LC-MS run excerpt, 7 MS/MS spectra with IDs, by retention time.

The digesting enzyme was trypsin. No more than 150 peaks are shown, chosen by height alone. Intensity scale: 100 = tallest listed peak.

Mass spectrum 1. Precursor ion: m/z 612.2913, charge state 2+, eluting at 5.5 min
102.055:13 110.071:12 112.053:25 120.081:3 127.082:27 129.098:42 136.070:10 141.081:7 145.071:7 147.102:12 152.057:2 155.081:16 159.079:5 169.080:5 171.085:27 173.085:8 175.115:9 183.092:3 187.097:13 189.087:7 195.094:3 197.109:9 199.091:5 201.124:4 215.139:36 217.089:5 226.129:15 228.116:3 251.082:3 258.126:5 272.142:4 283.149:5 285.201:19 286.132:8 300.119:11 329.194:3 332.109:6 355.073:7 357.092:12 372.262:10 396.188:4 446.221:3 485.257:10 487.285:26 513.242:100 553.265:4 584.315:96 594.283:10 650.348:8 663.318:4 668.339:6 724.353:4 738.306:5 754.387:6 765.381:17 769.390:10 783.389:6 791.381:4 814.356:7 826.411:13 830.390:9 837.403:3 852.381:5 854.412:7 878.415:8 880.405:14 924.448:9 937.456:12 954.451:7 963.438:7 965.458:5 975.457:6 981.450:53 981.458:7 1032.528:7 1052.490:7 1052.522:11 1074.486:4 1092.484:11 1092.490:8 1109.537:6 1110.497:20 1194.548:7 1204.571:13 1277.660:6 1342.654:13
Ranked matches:
1) IETDDYDKPK - 99%
Precursor mass error: -3.0 ppm
What each peak is:
ion	m/z
imm. E	102.055
a2	215.139
y3	372.262
y4	487.285
y5	650.348
y6	765.381
y7	880.405
y8-H2O	963.438
y8	981.450
y9-H2O	1092.484
y9	1110.497

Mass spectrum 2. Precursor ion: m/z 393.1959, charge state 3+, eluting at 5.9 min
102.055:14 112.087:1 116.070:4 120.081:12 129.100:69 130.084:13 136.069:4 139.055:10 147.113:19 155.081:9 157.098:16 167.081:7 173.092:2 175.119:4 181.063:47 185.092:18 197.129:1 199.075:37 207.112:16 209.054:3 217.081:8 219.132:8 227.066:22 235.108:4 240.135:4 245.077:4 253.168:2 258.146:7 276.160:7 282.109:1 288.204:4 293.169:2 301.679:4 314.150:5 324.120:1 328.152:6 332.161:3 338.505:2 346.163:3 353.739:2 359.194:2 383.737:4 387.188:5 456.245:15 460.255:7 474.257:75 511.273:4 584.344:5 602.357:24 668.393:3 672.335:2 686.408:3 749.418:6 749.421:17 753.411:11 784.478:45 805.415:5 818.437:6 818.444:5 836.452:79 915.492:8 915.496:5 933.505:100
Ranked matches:
1) EDPSFKPTEK - 99%
Precursor mass error: -0.3 ppm
What each peak is:
ion	m/z
a1	102.055
imm. F	120.081
y1-NH3	130.084
y1	147.113
int(PS-CO)	157.098
int(PS-H2O)	167.081
int(PS)	185.092
int(SF-CO)	207.112
a2	217.081
b2-H2O	227.066
int(SF)	235.108
b2	245.077
y2-H2O	258.146
y5-NH3++	293.169
y5++	301.679
int(PSF-H2O)	314.150
b3-H2O	324.120
int(PTE)	328.152
int(PSF)	332.161
y3-H2O	359.194
precursor-H2O+++	387.188
y4-H2O	456.245
int(PSFK)	460.255
y4	474.257
y5-H2O	584.344
y5	602.357
y6	749.418
y7-H2O	818.444
y7	836.452
y8-H2O	915.492
y8	933.505

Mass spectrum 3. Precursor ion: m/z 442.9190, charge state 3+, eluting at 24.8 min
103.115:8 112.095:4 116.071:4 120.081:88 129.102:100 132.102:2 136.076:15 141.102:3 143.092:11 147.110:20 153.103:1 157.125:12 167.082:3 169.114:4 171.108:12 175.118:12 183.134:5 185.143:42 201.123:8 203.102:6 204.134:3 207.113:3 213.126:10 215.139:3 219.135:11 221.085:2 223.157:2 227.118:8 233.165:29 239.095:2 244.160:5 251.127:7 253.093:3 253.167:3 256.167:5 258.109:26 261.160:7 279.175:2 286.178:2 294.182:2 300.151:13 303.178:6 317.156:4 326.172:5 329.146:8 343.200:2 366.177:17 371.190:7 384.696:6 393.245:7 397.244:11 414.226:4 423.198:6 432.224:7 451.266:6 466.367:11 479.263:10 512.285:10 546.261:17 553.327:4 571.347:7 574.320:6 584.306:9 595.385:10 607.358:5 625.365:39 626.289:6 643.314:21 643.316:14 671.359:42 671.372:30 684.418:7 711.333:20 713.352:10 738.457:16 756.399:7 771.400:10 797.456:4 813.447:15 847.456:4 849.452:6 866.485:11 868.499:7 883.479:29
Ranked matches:
1) KIEISLPNEAGR - 90%
Precursor mass error: +3.7 ppm
What each peak is:
ion	m/z
y1	175.118
b5++	286.178
y3	303.178
y4	432.224
y5	546.261
b5-H2O	553.327
b5	571.347
y6-NH3	626.289
y6	643.316
b6	684.418
y7	756.399

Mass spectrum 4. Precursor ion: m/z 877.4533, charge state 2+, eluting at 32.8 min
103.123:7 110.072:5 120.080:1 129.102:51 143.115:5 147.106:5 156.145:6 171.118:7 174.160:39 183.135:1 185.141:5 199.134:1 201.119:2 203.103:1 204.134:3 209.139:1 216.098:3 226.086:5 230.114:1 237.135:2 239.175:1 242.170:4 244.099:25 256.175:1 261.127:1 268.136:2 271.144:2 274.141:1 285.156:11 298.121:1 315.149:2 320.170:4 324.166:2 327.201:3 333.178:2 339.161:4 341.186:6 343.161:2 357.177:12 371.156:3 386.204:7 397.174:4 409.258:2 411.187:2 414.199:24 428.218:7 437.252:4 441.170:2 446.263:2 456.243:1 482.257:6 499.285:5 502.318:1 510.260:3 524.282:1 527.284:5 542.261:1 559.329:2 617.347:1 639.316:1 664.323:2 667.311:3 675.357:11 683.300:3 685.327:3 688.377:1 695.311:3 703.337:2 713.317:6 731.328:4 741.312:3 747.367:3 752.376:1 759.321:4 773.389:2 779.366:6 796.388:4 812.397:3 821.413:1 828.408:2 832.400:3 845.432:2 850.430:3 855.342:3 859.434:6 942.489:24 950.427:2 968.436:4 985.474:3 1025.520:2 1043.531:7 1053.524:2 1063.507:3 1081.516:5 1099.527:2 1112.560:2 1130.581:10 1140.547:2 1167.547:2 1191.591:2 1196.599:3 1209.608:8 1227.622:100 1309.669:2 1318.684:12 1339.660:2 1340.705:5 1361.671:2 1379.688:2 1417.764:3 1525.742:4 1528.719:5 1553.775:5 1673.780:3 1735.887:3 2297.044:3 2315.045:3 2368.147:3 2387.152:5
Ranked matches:
1) AVNELPSTPNNDELLK - 90%
Precursor mass error: +1.5 ppm
What each peak is:
ion	m/z
y1-H2O	129.102
a2	143.115
b3	285.156
int(VNE)	343.161
int(NEL)	357.177
a4	386.204
b4-NH3	397.174
b4	414.199
int(PNND)	441.170
int(VNEL)	456.243
a5	499.285
y4	502.318
b5-NH3	510.260
b5	527.284
y5	617.347
int(PNNDEL)	683.300
y7-NH3	828.408
y7	845.432
y8	942.489
y9-H2O	1025.520
y9	1043.531
y10-H2O	1112.560
y11-H2O	1209.608
y11	1227.622
y12	1340.705

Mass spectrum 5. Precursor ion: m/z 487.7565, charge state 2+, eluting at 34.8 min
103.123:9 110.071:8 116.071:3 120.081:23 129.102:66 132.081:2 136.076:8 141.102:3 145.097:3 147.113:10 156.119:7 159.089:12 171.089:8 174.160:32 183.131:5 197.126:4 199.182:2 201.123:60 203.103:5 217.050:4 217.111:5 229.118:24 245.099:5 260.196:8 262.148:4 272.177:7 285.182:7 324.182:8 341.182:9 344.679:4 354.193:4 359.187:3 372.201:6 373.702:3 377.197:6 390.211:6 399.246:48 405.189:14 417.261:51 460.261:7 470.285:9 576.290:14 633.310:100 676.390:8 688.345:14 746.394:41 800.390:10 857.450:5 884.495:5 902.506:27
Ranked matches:
1) DLIGWQSR - 90%
2) DLLGWQSR - 5%
I/L variants: identical fragment masses.
Precursor mass error: +0.3 ppm
What each peak is for the leading candidate:
ion	m/z
imm. W	159.089
a2	201.123
b2	229.118
y2	262.148
y3-H2O	372.201
y6++	373.702
y3	390.211
y4	576.290
y5	633.310
y6	746.394
b7	800.390

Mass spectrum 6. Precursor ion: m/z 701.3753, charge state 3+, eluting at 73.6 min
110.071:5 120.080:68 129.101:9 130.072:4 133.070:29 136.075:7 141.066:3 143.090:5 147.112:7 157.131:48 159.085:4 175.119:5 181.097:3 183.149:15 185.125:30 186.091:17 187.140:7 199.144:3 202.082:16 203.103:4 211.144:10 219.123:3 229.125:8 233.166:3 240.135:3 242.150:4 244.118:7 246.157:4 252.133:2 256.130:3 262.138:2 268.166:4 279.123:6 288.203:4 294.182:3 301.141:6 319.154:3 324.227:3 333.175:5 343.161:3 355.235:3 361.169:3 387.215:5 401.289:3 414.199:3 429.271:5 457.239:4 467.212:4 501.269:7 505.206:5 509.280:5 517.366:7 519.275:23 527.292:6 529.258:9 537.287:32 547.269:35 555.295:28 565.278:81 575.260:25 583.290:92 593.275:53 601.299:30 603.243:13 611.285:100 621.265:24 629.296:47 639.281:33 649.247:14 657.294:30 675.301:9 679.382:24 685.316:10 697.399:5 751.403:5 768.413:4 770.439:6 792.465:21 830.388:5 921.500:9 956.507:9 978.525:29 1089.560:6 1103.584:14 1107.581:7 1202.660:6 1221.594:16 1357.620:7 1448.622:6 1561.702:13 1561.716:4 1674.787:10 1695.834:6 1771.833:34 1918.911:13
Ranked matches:
1) ANVELGLALDQGEIDYLIR - 90%
Precursor mass error: -0.7 ppm
What each peak is:
ion	m/z
imm. Y	136.075
y1	175.119
b2	186.091
y2	288.203
y3	401.289
b4	414.199
b5-H2O	509.280
b5	527.292
y5	679.382
b7	697.399
b8-NH3	751.403
b8	768.413
y6	792.465
y7	921.500
y8	978.525
y9-NH3	1089.560
b11-NH3	1107.581
y10	1221.594

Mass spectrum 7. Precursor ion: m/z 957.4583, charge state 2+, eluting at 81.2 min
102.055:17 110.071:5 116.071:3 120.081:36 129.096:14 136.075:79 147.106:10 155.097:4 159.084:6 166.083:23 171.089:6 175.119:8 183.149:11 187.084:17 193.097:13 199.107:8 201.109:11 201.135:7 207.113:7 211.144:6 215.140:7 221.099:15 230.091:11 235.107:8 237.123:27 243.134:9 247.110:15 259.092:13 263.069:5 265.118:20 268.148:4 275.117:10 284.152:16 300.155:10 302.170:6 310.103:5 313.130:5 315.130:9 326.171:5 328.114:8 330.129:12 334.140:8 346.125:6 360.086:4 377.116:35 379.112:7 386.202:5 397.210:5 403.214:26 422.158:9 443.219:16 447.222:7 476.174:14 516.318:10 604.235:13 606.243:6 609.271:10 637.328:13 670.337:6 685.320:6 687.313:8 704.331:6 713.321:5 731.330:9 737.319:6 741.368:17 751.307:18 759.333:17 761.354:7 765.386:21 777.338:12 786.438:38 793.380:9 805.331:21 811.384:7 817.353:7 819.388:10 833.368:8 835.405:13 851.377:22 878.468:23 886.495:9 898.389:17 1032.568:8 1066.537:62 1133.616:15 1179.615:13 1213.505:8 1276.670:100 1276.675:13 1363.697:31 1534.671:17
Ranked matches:
1) EYEESPIGMIQSFVER - 90%
Precursor mass error: +7.5 ppm
What each peak is:
ion	m/z
a1	102.055
imm. F	120.081
imm. Y	136.075
y1	175.119
a2	265.118
int(EES-H2O)	328.114
int(EES)	346.125
y3-NH3	386.202
b3	422.158
y5	637.328
y6	765.386
y7	878.468
y9	1066.537
y10	1179.615
y11	1276.670
y12	1363.697